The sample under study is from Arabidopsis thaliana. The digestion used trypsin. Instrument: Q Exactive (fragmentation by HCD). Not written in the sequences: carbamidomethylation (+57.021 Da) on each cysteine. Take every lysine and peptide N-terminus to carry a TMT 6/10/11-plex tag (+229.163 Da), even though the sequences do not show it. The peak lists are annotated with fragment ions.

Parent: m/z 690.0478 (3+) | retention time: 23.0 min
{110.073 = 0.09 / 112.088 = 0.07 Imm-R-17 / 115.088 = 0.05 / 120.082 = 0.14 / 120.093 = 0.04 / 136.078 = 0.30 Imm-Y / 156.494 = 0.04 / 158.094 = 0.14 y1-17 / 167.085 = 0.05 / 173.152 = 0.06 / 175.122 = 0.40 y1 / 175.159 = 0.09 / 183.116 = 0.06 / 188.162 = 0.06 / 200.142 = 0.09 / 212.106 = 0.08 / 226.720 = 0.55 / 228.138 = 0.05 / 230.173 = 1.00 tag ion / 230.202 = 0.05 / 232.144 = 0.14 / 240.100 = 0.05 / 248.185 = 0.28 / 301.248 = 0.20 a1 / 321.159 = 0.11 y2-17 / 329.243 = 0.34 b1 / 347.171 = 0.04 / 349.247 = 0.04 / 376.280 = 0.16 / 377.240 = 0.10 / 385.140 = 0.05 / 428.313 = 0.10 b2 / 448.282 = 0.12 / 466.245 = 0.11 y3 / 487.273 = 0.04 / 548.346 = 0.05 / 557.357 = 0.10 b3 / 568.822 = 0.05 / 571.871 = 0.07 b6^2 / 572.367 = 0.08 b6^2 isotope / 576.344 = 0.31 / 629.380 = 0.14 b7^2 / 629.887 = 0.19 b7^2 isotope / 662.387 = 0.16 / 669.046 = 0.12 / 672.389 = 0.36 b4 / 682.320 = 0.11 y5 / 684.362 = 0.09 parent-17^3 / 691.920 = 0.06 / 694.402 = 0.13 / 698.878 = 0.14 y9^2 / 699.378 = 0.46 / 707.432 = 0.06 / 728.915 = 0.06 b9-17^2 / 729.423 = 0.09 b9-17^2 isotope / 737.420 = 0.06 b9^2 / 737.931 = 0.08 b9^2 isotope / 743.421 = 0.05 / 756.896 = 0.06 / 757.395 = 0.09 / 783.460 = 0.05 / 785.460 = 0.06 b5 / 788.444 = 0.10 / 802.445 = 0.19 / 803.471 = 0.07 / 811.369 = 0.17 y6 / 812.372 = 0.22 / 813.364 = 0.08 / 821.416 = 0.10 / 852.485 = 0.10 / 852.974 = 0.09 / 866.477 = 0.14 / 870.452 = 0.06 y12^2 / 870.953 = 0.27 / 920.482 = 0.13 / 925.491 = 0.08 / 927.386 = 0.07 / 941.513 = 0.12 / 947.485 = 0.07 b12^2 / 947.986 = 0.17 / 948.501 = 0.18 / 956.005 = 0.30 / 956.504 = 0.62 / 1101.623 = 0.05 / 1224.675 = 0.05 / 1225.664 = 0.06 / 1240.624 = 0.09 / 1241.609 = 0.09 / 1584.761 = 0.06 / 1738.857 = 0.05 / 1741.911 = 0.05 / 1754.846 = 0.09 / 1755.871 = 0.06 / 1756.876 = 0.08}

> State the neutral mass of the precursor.
Neutral mass: 2067.122 Da; formula: (m/z − 1.00728) × 3.

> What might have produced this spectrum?
VVEDLKDESEQYR
Estimated confidence: confident, 99%

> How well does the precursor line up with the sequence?
Taking 690.0369 as the calculated m/z, the error equals +15.7 ppm.

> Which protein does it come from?
(thale cress) hypothetical protein (AN1_LOCUS26742, A0A654GF01), residues 818 to 830 (not unique: other genes encoding it, 2).